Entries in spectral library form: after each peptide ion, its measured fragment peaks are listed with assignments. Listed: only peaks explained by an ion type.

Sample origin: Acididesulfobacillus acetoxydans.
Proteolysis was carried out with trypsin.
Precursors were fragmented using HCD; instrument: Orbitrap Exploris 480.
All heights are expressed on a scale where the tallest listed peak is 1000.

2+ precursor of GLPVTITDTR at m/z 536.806
- 143.119 (190) <a2>
- 169.134 (473) <int(PV-28)>
- 171.114 (50) <b2>
- 175.120 (41) <y1>
- 187.145 (14) <int(TI-28)>
- 197.129 (238) <int(PV)>
- 201.124 (39) <int(VT)>
- 215.140 (23) <int(TI)>
- 268.166 (42) <b3>
- 276.168 (359) <y2>
- 280.167 (31) <int(PVT-18)>
- 298.177 (91) <int(PVT)>
- 391.197 (20) <y3>
- 394.219 (14) <y7-18^2+>
- 411.263 (12) <int(LPVT)>
- 431.214 (20) <int(TITD)>
- 442.748 (99) <y8-18^2+>
- 451.753 (287) <y8^2+>
- 492.243 (147) <y4>
- 605.327 (182) <y5>
- 627.336 (46) <int(PVTITD)>
- 688.360 (20) <y6-18>
- 706.376 (1000) <y6>
- 787.432 (22) <y7-18>
- 805.446 (233) <y7>
- 902.499 (275) <y8>
Certainty: very strong